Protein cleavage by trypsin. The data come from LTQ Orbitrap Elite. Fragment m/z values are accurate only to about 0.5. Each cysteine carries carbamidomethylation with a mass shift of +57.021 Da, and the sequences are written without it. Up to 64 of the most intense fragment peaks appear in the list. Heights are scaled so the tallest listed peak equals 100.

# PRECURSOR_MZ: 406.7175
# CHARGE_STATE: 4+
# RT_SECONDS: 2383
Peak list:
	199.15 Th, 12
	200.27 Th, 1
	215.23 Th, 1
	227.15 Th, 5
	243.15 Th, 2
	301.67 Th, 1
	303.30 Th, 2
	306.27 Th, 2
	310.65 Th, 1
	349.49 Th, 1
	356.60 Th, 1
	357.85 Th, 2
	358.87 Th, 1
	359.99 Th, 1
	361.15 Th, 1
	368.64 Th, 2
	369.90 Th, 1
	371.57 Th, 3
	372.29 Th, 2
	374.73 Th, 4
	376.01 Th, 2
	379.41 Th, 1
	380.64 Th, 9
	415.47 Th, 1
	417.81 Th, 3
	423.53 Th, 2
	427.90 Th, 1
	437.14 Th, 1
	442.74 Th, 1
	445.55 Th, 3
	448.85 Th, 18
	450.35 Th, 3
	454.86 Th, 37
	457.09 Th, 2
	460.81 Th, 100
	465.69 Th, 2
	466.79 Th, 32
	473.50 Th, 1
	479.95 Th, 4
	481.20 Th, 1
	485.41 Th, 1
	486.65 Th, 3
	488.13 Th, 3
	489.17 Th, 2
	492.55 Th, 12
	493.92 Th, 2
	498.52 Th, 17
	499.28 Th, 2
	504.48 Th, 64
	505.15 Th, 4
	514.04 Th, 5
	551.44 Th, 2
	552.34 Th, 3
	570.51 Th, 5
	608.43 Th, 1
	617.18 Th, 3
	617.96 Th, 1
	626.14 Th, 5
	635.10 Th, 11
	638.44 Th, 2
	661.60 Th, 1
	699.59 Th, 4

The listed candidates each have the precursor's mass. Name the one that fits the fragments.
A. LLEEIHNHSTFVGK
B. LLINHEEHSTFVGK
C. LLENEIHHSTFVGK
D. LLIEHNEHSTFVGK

Choice A, LLEEIHNHSTFVGK. Compare the matched b and y ions: 20 for A, 13 for B, 15 for C and 13 for D.

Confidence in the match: high, 99%
Interpreted peaks:
mz,ion
504.48,y13^3+
466.79,y12^3+
498.52,y13-H2O^3+
199.15,a2
635.10,y11^2+
380.64,y10^3+
514.04,y9^2+
227.15,b2
699.59,y12^2+
450.35,y4
551.44,y5
493.92,b8^2+